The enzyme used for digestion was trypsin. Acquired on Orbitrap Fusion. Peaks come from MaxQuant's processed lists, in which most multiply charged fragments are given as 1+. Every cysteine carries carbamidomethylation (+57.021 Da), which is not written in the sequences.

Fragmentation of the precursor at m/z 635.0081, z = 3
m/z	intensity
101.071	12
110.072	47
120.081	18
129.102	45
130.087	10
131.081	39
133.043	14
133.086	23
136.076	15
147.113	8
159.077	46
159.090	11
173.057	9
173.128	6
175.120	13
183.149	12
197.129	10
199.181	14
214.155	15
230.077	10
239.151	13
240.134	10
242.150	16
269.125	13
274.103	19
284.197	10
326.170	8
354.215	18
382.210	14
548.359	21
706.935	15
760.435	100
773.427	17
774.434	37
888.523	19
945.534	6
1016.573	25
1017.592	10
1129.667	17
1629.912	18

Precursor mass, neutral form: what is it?
Result 1902.002 Da; calc: (m/z − 1.00728) × 3.

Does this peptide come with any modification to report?
No, there is none to report.

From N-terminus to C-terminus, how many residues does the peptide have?
17 amino acid residues.

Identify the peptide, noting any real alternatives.
TGDGCGLLIQKPDLFLR (almost certain)

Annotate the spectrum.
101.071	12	Q immonium
110.072	47	n/a
120.081	18	F immonium
129.102	45	n/a
130.087	10	n/a
131.081	39	a2
133.043	14	C(cam) immonium
133.086	23	n/a
136.076	15	n/a
147.113	8	n/a
159.077	46	b2
159.090	11	n/a
173.057	9	int(GD)
173.128	6	n/a
175.120	13	y1
183.149	12	n/a
197.129	10	n/a
199.181	14	n/a
214.155	15	int(IQ-CO)
230.077	10	int(GDG)
239.151	13	n/a
240.134	10	n/a
242.150	16	int(IQ)
269.125	13	n/a
274.103	19	b3
284.197	10	int(GLL)
326.170	8	int(PDL)
354.215	18	int(QKP)
382.210	14	n/a
548.359	21	y4
706.935	15	y12²⁺
760.435	100	y6
773.427	17	n/a
774.434	37	n/a
888.523	19	y7
945.534	6	n/a
1016.573	25	y8
1017.592	10	n/a
1129.667	17	y9
1629.912	18	y14

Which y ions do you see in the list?
y1, y4, y6, y7, y8, y9, y12 and y14.

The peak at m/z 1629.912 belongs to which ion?
At m/z 1629.912: y14, corresponding to the last 14 residues (GCGLLIQKPDLFLR), charge 1+.

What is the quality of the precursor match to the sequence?
Calculated m/z 635.0084 implies an error of -0.4 ppm.

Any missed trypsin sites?
Missed cleavages: none.